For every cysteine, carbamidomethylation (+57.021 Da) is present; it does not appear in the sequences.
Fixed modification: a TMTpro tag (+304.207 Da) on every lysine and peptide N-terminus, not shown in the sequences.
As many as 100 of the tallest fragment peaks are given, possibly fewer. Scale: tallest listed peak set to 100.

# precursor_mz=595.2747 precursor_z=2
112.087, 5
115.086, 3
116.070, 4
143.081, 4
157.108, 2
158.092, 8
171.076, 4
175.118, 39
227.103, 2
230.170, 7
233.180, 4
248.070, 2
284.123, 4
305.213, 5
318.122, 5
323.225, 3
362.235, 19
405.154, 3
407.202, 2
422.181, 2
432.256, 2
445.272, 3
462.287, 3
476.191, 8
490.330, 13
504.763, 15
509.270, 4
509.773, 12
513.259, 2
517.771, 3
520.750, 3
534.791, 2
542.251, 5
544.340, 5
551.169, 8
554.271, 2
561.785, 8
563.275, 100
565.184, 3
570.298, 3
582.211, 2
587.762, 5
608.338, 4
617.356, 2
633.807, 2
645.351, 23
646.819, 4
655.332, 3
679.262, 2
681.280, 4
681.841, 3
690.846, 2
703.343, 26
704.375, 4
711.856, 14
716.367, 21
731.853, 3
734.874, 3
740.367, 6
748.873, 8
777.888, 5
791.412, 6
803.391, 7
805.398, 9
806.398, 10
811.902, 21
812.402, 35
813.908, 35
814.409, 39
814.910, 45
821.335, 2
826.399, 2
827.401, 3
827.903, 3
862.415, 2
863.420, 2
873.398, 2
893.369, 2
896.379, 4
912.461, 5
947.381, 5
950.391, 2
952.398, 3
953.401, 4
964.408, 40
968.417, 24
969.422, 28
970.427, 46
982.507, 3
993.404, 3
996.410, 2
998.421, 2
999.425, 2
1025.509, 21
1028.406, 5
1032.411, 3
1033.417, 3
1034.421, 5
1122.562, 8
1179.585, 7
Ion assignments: 175.12: y1, 422.18: y3, 582.21: y4, 681.28: y5, 362.24: b1, 509.27: b2, 608.34: b3, 157.11: y1-H2O, 158.09: y1-NH3, 318.12: y2-NH3, 405.15: y3-NH3, 565.18: y4-NH3, 445.27: b2-CH4SO, 544.34: b3-CH4SO, 704.38: b4-CH4SO, 563.28: p-CH4SO(2+), 112.09: R-NH3 immonium, 305.21: cleaved tag
Likeliest peptide: GM(ox)VCSCR - fairly high, 90%
Theoretical neutral mass: 1188.5374 Da
Mass error: -2.2 ppm
Explained intensity: 23%
Bonds covered: 5 of 6
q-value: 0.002
Protein: Defensin alpha 4 (DEFA4, P12838)
Position in protein: 62-68
Precursor neutral mass: 1188.535 Da

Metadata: Species of origin: Homo sapiens. Digest: trypsin. The instrument in this experiment was Orbitrap Exploris 480; ions were fragmented by HCD.